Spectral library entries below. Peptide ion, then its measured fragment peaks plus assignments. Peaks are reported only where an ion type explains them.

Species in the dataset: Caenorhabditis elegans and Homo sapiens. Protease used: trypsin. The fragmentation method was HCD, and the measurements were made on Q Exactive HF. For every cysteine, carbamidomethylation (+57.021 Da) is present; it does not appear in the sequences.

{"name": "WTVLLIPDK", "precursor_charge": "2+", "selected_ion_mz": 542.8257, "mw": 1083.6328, "mz": [84.081,86.097,129.103,130.086,147.113,159.092,199.181,201.124,213.087,213.160,227.176,260.139,262.140,270.124,288.134,314.208,326.244,341.183,359.193,369.190,427.291,472.277,698.444], "RelativeIntensity": [84,475,120,100,220,633,70,75,85,131,88,99,132,156,94,116,151,70,1000,66,70,111,61], "ion": ["K-NH3 immonium","L/I immonium","y1-H2O","y1-NH3","y1","W immonium","int(LL-CO)","int(TV)","int(PD)","int(VL)","int(LL)","a2","y2","b2-H2O","b2","int(TVL)","int(VLL)","y3-H2O","y3","b3-H2O","int(TVLL)","y4","y6"]}
Chance of being right: 99%

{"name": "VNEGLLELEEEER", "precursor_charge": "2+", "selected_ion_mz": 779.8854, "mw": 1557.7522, "mz": [175.119,197.093,214.119,301.115,383.156,414.200,562.250,691.295,804.374,933.418,1046.501,1216.614,1345.639], "RelativeIntensity": [877,279,618,501,335,327,240,266,551,756,1000,497,337], "ion": ["y1","b2-NH3","b2","int(NEG)","b4-NH3","int(NEGL)","y4","y5","y6","y7","y8","y10","y11"]}
Chance of being right: 99%

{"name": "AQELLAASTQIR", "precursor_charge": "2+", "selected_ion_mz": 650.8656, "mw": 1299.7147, "mz": [101.071,102.055,157.134,175.119,183.076,185.128,200.103,215.139,243.133,329.145,442.228,604.342,675.380,746.417,859.501,972.586,1101.626], "RelativeIntensity": [300,329,136,467,375,161,1000,137,158,697,172,272,505,991,688,310,429], "ion": ["Q immonium","E immonium","int(LA-CO)","y1","b2-NH3","int(LA)","b2","int(EL-CO)","int(EL)","b3","b4","y5","y6","y7","y8","y9","y10"]}
Chance of being right: 99%